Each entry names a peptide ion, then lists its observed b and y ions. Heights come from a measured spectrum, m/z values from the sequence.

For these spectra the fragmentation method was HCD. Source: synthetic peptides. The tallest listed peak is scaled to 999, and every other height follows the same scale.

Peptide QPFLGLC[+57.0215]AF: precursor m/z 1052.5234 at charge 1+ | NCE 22
656.377 | 999 b6
887.444 | 781 b8
680.344 | 659 y6
827.412 | 436 y7
816.407 | 420 b7
397.154 | 410 y3
567.260 | 308 y5
486.271 | 234 b4
924.465 | 193 y8
510.238 | 186 y4
543.293 | 98 b5
373.187 | 88 b3

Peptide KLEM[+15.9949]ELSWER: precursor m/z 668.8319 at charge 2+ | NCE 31
1095.478 | 999 y8
175.119 | 787 y1
1208.562 | 674 y9
819.400 | 574 y6
966.435 | 509 y7
242.186 | 401 b2
577.273 | 353 y4
690.357 | 302 y5
371.229 | 149 b3
1162.545 | 131 b9
490.241 | 118 y3
304.162 | 102 y2

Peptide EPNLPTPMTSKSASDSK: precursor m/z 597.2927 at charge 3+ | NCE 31
569.774 | 999 y11^2
668.824 | 589 y13^2
1138.541 | 210 y11
234.145 | 194 y2
620.298 | 180 y12^2
910.448 | 90 y9
725.366 | 67 y14^2
594.273 | 58 y6
809.400 | 50 y8
147.113 | 47 y1
1041.488 | 27 y10
722.368 | 25 y7
227.103 | 24 b2
341.146 | 22 b3
521.248 | 22 y10^2
782.388 | 20 y15^2
455.727 | 18 y9^2
454.230 | 17 b4
507.241 | 10 y5

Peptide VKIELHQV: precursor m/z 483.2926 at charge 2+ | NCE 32
738.414 | 999 y6
433.758 | 539 y7^2
383.204 | 535 y3
228.171 | 349 b2
625.330 | 267 y5
496.288 | 231 y4
720.440 | 205 b6
246.145 | 186 y2
866.509 | 136 y7
341.255 | 127 b3
424.753 | 97 b7^2
470.297 | 36 b4
118.086 | 32 y1

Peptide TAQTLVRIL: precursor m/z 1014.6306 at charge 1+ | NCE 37
301.151 | 999 b3
402.198 | 981 b4
770.452 | 979 b7
515.282 | 447 b5
614.351 | 341 b6
173.092 | 236 b2

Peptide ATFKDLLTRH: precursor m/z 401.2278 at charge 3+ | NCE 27
413.226 | 999 y3
515.296 | 645 y8^2
754.421 | 505 y6
565.819 | 437 y9^2
441.761 | 401 y7^2
526.310 | 362 y4
676.366 | 287 b6
156.077 | 242 y1
563.282 | 190 b5
639.394 | 190 y5
173.092 | 174 b2
395.229 | 167 b7^2
320.200 | 90 y5^2
882.516 | 87 y7
312.178 | 87 y2
263.658 | 80 y4^2
207.116 | 57 y3^2
523.803 | 52 b9^2
377.714 | 45 y6^2
448.255 | 23 b4
789.451 | 13 b7
282.145 | 9 b5^2